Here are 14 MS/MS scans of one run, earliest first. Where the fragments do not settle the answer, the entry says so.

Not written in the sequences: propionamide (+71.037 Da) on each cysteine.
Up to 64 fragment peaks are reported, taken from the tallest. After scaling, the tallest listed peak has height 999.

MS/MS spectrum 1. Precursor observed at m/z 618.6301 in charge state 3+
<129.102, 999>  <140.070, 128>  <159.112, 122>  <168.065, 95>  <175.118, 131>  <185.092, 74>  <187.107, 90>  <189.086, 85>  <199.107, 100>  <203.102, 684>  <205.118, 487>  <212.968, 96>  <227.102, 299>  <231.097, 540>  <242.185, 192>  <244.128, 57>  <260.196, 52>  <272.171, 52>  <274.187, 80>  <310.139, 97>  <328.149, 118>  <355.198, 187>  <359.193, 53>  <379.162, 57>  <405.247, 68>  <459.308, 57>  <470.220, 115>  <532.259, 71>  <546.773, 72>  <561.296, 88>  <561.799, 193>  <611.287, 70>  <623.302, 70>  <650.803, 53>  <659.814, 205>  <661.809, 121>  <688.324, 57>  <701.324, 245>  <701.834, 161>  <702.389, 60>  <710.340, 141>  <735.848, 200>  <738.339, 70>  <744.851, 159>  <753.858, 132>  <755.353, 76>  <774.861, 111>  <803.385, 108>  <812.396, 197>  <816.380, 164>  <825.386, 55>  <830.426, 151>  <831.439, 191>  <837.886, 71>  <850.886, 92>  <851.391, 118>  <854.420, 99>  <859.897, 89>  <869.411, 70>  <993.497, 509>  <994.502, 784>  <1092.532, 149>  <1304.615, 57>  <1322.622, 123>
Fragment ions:
y2	205.118
y5	532.259
y15 2+	812.396
b2	231.097
b3	328.149
b11 2+	611.287
b12	1322.622
b12 2+	661.809
b13 2+	710.340
b14 2+	774.861
b15 2+	825.386
y2-H2O	187.107
y14-NH3 2+	755.353
y15-H2O 2+	803.385
b3-H2O	310.139
b12-H2O	1304.615
b13-NH3 2+	701.834
b15-H2O 2+	816.380
b16-H2O 2+	859.897
a2	203.102
internal PEK	355.198
internal PEKN[+0.9840]	470.220
Sequence: TEPEKN[+0.9840]GEVVHTPETSV (possible, 60%)

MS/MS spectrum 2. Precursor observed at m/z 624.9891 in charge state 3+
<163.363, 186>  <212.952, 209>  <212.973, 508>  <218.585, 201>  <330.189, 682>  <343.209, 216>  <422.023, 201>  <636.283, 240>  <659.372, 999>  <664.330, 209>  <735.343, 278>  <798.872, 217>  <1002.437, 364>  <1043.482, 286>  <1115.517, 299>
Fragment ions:
y6	659.372
y6 2+	330.189
y12 2+	664.330
b10	1002.437
b11	1115.517
Sequence: ATSGTKEDPN[+0.9840]LVPSITNK (possible, 55%)

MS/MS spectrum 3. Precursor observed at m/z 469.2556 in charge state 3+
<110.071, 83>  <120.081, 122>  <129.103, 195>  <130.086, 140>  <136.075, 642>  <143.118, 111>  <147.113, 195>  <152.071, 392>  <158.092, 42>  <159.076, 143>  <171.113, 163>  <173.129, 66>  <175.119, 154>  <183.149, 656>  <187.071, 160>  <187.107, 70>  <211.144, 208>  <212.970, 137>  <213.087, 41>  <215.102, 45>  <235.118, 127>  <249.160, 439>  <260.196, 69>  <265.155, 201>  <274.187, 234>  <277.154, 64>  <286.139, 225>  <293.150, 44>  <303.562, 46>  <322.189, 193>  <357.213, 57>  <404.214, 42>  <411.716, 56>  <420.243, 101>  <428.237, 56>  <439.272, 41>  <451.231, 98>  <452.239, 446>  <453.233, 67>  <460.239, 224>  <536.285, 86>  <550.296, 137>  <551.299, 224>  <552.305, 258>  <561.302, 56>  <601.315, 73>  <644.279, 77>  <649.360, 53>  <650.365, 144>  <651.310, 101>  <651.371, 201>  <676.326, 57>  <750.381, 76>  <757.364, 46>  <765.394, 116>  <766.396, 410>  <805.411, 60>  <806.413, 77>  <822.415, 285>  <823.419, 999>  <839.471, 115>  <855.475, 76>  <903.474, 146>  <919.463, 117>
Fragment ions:
y1	147.113
y2	260.196
y6	822.415
y6 2+	411.716
y7	919.463
y7 2+	460.239
b2	277.154
y1-H2O	129.103
y1-NH3	130.086
a2	249.160
Imm-H	110.071
Imm-Y	136.075
Sequence: IYPLPHM[+31.9898]YVIK (possible, 60%)

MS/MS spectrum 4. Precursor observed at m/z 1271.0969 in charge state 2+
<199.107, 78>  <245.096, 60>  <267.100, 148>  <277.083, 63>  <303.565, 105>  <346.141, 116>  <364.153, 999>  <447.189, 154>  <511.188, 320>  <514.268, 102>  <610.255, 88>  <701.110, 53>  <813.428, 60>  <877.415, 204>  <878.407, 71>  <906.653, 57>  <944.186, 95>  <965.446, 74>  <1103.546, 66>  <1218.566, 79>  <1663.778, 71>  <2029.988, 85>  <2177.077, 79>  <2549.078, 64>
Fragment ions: -
Sequence: none found

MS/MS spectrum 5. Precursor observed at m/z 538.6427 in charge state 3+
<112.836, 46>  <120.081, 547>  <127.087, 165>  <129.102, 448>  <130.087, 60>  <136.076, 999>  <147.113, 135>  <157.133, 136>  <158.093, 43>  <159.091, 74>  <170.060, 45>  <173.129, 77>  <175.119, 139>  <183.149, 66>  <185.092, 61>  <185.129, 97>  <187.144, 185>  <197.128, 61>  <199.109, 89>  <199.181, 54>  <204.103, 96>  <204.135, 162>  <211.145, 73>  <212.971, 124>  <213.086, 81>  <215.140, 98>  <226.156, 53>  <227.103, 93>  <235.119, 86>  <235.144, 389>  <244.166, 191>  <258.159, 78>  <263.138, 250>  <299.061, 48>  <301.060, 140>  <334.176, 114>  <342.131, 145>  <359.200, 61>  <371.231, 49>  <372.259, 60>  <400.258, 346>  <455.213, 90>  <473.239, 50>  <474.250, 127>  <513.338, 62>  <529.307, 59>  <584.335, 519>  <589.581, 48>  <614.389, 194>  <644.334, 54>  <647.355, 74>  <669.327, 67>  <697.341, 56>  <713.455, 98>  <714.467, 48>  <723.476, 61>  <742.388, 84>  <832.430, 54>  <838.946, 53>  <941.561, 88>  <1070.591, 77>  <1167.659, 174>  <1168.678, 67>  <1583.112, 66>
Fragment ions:
y1	147.113
y2	244.166
y3	372.259
y5	614.389
y6	713.455
y8	941.561
y10	1167.659
y10 2+	584.335
b2	263.138
b3	334.176
y1-H2O	129.102
y1-NH3	130.087
y2-H2O	226.156
a2	235.144
internal PED	342.131
internal E[+14.0157]VK	371.231
internal LPED	455.213
internal PEDLVE[+14.0157]	697.341
Imm-Y	136.076
Sequence: VYALPEDLVE[+14.0157]VKPK (probable, 85%)
Molecular formula: C76H124N16O22
Share of listed intensity explained: 48%
Protein match: Plastin-3 (PLS3, A7E3Q8)

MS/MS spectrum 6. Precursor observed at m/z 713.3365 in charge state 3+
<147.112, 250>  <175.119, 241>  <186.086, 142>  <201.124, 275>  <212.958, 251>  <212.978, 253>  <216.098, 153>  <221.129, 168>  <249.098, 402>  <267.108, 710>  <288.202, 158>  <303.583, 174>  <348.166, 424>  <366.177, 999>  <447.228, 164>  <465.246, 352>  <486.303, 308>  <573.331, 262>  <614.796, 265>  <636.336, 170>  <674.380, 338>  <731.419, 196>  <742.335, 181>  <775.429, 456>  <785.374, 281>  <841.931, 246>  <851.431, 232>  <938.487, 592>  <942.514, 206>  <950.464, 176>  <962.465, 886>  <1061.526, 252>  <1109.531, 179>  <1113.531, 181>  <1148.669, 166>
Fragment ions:
y1	175.119
y2	288.202
y4	486.303
y5	573.331
y6	674.380
y7	775.429
y8	938.487
b8	742.335
Sequence: NPDGSITGPWCYTTSPTLR at M+1 (probable, 85%)
Molecular formula: C93H141N25O31S
Share of listed intensity explained: 24%
Protein match: Prothrombin (F2, P00735)

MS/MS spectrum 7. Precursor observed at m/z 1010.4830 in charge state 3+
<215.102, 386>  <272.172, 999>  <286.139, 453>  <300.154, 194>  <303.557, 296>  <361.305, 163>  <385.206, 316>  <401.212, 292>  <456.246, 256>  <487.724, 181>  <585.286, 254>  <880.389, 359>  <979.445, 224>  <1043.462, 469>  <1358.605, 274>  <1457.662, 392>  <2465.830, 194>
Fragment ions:
y2	272.172
y3	401.212
y7	880.389
y8	1043.462
y11	1358.605
y12	1457.662
b2	215.102
b3	286.139
b4	385.206
b5	456.246
b6	585.286
internal VAE	300.154
Sequence: DVAVAELSQQGCSVIVSDLYAM[+15.9949]NFEPR at M+1 (probable, 85%)
Molecular formula: C130H206N34O45S2
Share of listed intensity explained: 81%
Protein match: Ribosyldihydronicotinamide dehydrogenase [quinone] (NQO2, Q3SZT2)

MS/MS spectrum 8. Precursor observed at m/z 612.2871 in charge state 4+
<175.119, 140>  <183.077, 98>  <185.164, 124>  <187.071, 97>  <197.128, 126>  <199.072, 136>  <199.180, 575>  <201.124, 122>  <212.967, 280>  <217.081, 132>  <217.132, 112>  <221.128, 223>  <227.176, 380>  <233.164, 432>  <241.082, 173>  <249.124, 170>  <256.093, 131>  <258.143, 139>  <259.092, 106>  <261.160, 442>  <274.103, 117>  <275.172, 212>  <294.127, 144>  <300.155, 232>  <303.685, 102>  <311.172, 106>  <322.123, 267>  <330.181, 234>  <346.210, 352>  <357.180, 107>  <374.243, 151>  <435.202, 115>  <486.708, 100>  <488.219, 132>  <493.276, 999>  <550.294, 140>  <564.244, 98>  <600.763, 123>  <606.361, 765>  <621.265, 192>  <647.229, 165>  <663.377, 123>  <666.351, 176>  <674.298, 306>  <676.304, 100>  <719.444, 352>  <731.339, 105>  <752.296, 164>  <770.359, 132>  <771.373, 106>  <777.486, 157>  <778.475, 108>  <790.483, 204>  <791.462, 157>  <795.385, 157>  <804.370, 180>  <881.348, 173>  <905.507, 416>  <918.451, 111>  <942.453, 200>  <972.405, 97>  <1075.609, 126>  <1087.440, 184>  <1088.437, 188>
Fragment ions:
y2	275.172
y3	346.210
y4	493.276
y5	606.361
y5 2+	303.685
y6	719.444
y7	790.483
y8	905.507
y10	1075.609
b2	322.123
b3	435.202
b4	564.244
b5	621.265
b6	752.296
b7	881.348
y2-NH3	258.143
y13-NH3 2+	666.351
a2	294.127
internal ESG-H2O	256.093
internal ESG	274.103
internal LEG	300.155
internal LIF	374.243
Sequence: FCLEGMEESGSEGLDALIFAQK at M+1 (confident, 99%)
Molecular formula: C106H165N25O37S2
Share of listed intensity explained: 43%
Protein match: Cytosolic non-specific dipeptidase (CNDP2, Q3ZC84)

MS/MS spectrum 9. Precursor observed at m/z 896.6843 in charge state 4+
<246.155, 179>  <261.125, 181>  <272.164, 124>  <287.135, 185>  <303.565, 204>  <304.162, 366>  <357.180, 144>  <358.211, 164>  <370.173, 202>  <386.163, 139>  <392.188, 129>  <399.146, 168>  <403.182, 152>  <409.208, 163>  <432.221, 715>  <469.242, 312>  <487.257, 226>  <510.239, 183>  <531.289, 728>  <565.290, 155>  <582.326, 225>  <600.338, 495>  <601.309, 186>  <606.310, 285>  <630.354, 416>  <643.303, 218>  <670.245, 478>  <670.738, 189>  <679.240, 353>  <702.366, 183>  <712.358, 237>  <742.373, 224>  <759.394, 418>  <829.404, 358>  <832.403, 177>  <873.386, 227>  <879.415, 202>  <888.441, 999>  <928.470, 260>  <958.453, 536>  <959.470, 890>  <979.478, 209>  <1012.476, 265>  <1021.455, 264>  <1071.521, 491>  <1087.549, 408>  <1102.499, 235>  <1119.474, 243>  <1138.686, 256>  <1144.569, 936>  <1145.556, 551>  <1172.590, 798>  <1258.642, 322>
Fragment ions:
y2	304.162
y3	432.221
y4	531.289
y5	630.354
y6	759.394
y7	888.441
y8	959.470
y9	1087.549
y10	1144.569
b4	287.135
b6	487.257
b7	600.338
y6-NH3	742.373
b5-H2O	370.173
b6-H2O	469.242
b7-H2O	582.326
internal M[+15.9949]L	261.125
internal NLE	357.180
Sequence: ASGATVLSTLANLEGEETFEASM[+15.9949]LGQAEEVVQER at M+1 (probable, 85%)
Molecular formula: C150H244N40O59S
Share of listed intensity explained: 47%
Protein match: T-complex protein 1 subunit alpha (TCP1, Q32L40)

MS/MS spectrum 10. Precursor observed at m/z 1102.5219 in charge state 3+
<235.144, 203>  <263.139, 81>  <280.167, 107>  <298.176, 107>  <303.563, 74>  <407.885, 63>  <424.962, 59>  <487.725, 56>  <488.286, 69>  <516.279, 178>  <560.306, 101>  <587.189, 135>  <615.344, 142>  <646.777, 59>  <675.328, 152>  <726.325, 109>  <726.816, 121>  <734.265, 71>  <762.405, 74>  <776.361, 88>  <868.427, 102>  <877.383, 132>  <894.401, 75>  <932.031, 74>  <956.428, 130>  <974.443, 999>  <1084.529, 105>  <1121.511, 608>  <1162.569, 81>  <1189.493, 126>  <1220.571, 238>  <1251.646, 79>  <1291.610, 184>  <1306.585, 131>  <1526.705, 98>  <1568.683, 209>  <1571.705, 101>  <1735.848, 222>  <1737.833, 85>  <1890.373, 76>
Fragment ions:
y5	560.306
y6	675.328
y8	877.383
y9	974.443
y9 2+	487.725
y10	1121.511
y11	1220.571
y12	1291.610
y16	1735.848
y16 2+	868.427
b2	263.139
b16	1568.683
y9-H2O	956.428
b15-H2O 2+	726.325
b15-NH3 2+	726.816
b26-NH3 2+	1306.585
a2	235.144
internal TVP-H2O	280.167
internal TVP	298.176
internal PISFA	516.279
internal PSDDGD	587.189
internal PISFAV	615.344
Sequence: YVGGSN[+0.9840]DKGLGMGMTVPISFAVFPSDDGDLQK at M+2 (probable, 85%)
Molecular formula: C145H223N35O49S2
Share of listed intensity explained: 75%

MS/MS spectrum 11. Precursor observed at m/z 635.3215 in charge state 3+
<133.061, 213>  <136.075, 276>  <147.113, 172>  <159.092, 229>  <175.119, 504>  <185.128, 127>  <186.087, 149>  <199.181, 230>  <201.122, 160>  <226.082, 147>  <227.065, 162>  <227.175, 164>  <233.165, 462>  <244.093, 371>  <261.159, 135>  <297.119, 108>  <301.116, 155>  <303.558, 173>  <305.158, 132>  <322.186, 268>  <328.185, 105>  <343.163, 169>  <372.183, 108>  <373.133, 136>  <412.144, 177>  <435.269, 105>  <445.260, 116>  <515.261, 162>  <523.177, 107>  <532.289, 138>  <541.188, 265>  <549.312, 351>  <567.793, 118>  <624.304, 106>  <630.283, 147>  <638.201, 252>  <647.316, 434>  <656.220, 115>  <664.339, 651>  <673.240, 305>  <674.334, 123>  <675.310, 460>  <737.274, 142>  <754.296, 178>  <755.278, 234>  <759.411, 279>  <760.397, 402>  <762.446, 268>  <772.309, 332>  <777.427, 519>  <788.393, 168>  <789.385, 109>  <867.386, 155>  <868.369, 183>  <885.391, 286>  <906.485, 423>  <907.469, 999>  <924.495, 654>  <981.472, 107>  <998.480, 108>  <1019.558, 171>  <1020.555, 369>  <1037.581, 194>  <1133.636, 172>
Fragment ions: -
Sequence: not identified

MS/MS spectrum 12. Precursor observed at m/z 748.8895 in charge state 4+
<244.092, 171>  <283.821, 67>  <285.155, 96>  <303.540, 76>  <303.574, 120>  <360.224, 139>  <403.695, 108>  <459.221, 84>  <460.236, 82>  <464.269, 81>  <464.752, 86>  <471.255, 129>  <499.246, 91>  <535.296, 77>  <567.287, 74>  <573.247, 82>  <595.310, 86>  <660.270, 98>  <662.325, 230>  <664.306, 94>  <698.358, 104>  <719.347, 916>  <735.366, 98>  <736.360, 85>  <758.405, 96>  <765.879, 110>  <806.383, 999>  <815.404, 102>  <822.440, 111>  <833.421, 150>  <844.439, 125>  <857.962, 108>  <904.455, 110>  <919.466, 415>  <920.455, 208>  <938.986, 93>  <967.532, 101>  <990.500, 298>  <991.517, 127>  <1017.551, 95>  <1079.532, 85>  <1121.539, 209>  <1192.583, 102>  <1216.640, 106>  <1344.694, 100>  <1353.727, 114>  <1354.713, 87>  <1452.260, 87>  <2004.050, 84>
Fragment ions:
y3	360.224
y5	662.325
y6	719.347
y7	806.383
y7 2+	403.695
y8	919.466
y8 2+	460.236
y9	990.500
y10	1121.539
y11	1192.583
b3	285.155
b5	499.246
b9	967.532
b12	1353.727
y4-NH3	471.255
b6-NH3	595.310
internal QD	244.092
Sequence: GVQDVLEILKEEFWLAMALSGCQNVK at M+1 (probable, 90%)
Molecular formula: C134H215N33O40S2
Share of listed intensity explained: 57%
Protein match: (S)-2-hydroxy-acid oxidase (HAO1, E1BC79)

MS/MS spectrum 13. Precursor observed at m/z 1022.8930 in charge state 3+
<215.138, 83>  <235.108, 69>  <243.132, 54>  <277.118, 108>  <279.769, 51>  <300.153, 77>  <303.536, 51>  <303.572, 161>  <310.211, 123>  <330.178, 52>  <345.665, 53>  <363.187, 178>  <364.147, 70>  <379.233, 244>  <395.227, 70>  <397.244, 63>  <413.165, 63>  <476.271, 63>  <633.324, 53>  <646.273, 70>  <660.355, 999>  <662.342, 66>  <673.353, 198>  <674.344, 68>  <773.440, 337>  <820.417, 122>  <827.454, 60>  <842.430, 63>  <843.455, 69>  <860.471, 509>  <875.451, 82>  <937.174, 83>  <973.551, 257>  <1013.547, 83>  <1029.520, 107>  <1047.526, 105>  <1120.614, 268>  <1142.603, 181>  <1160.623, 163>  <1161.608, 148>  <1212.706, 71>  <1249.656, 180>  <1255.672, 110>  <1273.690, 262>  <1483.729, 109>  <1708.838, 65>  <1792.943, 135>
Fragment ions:
y3	363.187
y4	476.271
y6	660.355
y7	773.440
y8	860.471
y9	973.551
y10	1120.614
y11	1249.656
y16	1792.943
b2	243.132
b3	300.153
b6	633.324
b8	875.451
b10	1047.526
b11	1160.623
b12	1273.690
y8-NH3	843.455
b4-H2O	395.227
b10-H2O	1029.520
b11-H2O	1142.603
b12-H2O	1255.672
a2	215.138
internal SF	235.108
internal FE	277.118
internal IPV	310.211
internal SFE	364.147
internal PVLS	397.244
internal PVLSFE	673.353
Sequence: ELGLYGLEATLIPVLSFEFLSLPSLSEK at M+1 (confident, 99%)
Molecular formula: C145H229N29O43
Share of listed intensity explained: 75%
Protein match: Uroporphyrinogen-III synthase (UROS, F6QDV4)

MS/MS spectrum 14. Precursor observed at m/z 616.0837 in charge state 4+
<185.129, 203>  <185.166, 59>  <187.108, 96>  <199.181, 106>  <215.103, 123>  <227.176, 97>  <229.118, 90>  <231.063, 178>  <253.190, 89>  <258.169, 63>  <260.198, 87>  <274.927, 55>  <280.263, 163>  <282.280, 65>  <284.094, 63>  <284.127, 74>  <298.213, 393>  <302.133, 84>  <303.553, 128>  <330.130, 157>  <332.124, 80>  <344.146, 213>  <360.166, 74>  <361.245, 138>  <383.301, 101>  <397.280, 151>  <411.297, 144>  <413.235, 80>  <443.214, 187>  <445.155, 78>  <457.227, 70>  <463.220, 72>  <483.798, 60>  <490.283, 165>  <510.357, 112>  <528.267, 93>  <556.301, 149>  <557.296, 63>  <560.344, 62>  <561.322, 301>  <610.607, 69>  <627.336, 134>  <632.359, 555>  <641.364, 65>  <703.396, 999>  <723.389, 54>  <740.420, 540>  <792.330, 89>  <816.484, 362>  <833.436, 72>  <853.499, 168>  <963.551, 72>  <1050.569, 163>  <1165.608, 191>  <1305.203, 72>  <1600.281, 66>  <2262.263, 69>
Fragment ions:
y2	260.198
y3	361.245
y4	490.283
y5	561.322
y6	632.359
y7	703.396
y8	816.484
y9	963.551
y10	1050.569
y11	1165.608
b2	185.129
b3	298.213
b4	411.297
b5	510.357
b7	740.420
b8	853.499
a4	383.301
internal VD-CO	187.108
internal II-CO	199.181
internal VD	215.103
internal II	227.176
internal DI	229.118
internal DD	231.063
internal VDS	302.133
internal VDD	330.130
internal DDI	344.146
internal AIIV	397.280
internal IVDD	443.214
internal DDVD	445.155
internal DDII	457.227
internal DSFL	463.220
Sequence: IAIIVDDIIDDVDSFLAAAETLK at M+1 (confident, 99%)
Molecular formula: C111H182N24O38
Share of listed intensity explained: 75%
Protein match: Phosphoribosyl pyrophosphate synthase-associated protein 2 (PRPSAP2, A2VDS0)

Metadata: Taxonomy: Bos taurus. Conditions of this sample: strain: German Holstein; material: kidney cortex and medulla; medium: total mixed ration, 15% crude protein. Proteins were subjected to digestion with trypsin. Acquisition instrument: Q Exactive HF.